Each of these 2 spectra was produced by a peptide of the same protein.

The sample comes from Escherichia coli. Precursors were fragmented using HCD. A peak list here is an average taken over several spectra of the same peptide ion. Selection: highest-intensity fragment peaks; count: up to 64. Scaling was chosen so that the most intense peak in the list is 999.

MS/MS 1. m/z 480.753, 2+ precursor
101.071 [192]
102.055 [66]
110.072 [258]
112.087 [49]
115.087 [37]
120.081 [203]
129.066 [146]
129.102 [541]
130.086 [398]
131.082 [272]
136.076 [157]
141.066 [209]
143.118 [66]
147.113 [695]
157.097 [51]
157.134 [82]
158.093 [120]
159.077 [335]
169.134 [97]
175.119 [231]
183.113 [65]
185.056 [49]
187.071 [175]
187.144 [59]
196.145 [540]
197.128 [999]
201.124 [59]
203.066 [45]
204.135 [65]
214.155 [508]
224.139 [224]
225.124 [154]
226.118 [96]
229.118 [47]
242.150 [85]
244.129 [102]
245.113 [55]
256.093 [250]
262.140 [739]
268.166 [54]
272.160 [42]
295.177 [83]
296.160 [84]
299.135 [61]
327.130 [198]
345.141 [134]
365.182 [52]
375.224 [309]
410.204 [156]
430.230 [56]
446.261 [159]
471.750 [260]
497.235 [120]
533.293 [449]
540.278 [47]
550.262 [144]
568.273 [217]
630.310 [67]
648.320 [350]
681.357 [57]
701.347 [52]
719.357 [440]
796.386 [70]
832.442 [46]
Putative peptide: QLADSALDK - confident, 99%
What each peak is: a1 (101.07); y1-H2O (129.10); y1-NH3 (130.09); int(SA-CO) (131.08); int(SA-H2O) (141.07); y1 (147.11); int(SA) (159.08); int(DS-H2O) (185.06); int(AD) (187.07); int(LD-CO) (201.12); int(DS) (203.07); a2 (214.16); b2-H2O (224.14); b2-NH3 (225.12); int(LD) (229.12); b2 (242.15); y2-H2O (244.13); y2-NH3 (245.11); y2 (262.14); int(SAL) (272.16); b3-H2O (295.18); b3-NH3 (296.16); int(ADSA) (345.14); y3 (375.22); b4-H2O (410.20); y4 (446.26); parent-H2O^2+ (471.75); b5-H2O (497.24); y5 (533.29); b6-H2O (568.27); y6-H2O (630.31); y6 (648.32); b7-H2O (681.36); y7-H2O (701.35); y7 (719.36); b8-H2O (796.39); y8 (832.44)

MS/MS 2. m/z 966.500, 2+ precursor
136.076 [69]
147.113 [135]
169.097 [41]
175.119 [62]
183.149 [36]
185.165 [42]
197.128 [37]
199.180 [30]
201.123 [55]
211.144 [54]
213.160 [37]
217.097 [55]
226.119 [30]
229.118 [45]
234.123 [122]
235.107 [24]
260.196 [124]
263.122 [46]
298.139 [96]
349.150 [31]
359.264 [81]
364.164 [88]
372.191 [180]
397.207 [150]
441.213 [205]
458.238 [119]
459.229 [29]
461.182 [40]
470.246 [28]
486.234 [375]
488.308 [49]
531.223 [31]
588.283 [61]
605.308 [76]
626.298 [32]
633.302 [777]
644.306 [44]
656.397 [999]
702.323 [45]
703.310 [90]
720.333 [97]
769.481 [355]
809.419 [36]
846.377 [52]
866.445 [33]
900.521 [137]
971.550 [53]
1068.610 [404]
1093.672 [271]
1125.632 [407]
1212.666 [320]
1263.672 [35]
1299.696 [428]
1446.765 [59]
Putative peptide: Q[Gln->pyro-Glu]IFNFSSGPAMLPAEVLK - confident, 99%
What each peak is: y1 (147.11); int(PA) (169.10); int(LP-CO) (183.15); int(VL-CO) (185.17); a2 (197.13); int(EV-CO) (201.12); int(LP) (211.14); int(VL) (213.16); int(FS-H2O) (217.10); int(GPA) (226.12); int(EV) (229.12); int(FS) (235.11); y2 (260.20); int(PAE) (298.14); int(NFS) (349.15); y3 (359.26); b3 (372.19); int(PAEV) (397.21); a4 (458.24); b4 (486.23); y4 (488.31); a5 (605.31); b5 (633.30); y6 (656.40); b6-H2O (702.32); b6-NH3 (703.31); b6 (720.33); y7 (769.48); b8-H2O (846.38); y8 (900.52); y9 (971.55); y10 (1068.61); y11 (1125.63); y12 (1212.67); y13 (1299.70); y14 (1446.77)

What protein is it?
Phosphoserine aminotransferase (serC, P23721).

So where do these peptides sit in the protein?
QIFNFSSGPAMLPAEVLK (3-20), QLADSALDK (303-311).

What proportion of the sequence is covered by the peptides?
27 of the 362 residues, or 7%.